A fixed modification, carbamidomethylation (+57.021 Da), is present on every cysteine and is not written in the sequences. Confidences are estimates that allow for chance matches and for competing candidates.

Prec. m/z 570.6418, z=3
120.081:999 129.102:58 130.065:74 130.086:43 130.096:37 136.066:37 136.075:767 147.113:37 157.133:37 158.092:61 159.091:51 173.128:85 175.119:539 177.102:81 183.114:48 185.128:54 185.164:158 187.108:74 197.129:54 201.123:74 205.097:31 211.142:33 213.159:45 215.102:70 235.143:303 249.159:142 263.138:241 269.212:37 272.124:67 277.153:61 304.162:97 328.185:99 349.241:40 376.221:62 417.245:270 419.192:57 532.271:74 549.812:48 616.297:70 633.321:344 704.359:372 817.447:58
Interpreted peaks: 120.08 Imm-F; 136.08 Imm-Y; 175.12 y_1; 704.36 y_6; 633.32 y_5; 235.14 a_2; 417.25 y_3; 263.14 b_2; 185.16 int VL-CO; 328.19 int VLD; 304.16 y_2; 177.10 int GF-CO; 187.11 int DV-CO; 532.27 y_4; 215.10 int DV; 616.30 y_5-NH3; 272.12 int DVG; 376.22 int YVL; 158.09 y_1-NH3; 817.45 y_7; 419.19 int DVGF; 185.13 int LA; 213.16 int VL; 157.13 int LA-CO; 205.10 int GF
Candidate peptides: {"VYVLDVGFLATDLER": 0.99}
Monoisotopic mass: 1708.9036 Da | Precursor error: -0.0 ppm | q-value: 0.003 | From protein: HupE/UreJ family protein (LMG27198_10010, A0A9W6GS51) | Order not shown by the fragments: V1-Y2, V3-F8

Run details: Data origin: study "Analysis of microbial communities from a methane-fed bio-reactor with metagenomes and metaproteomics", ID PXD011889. Digestion was done with trypsin. Note that the data were acquired on Q Exactive Plus with HCD fragmentation.